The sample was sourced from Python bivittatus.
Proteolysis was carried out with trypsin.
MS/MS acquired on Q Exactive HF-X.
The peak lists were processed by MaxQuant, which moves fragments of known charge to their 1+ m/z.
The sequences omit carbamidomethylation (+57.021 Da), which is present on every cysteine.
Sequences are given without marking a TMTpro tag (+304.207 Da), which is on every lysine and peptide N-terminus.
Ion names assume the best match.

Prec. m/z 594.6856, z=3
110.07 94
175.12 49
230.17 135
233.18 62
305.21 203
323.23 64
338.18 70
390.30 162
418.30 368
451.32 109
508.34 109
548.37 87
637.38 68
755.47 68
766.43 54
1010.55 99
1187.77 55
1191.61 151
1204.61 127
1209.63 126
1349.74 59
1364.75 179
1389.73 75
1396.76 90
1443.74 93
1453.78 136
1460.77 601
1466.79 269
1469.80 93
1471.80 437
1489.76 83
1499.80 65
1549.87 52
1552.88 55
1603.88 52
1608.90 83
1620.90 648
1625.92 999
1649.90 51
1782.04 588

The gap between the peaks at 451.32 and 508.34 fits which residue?
Observed difference: 57.02. Matching residue: glycine (G). Residue mass: 57.02.

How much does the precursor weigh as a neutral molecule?
1781.035 Da, calculated as (m/z − 1.00728) × 3.

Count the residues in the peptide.
10 residues long.

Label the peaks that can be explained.
451.32	y1 +K
508.34	y2 +G
637.38	y3 +E
766.43	y4 +E
1010.55	y6 +PF
1364.75	y9 +PTR
418.30	b1 +I
755.47	b4-NH3
390.30	a1
1782.04	p
305.21	whole tag

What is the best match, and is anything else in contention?
IPTRPFEEGK (0.99)

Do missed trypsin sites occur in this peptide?
There are none.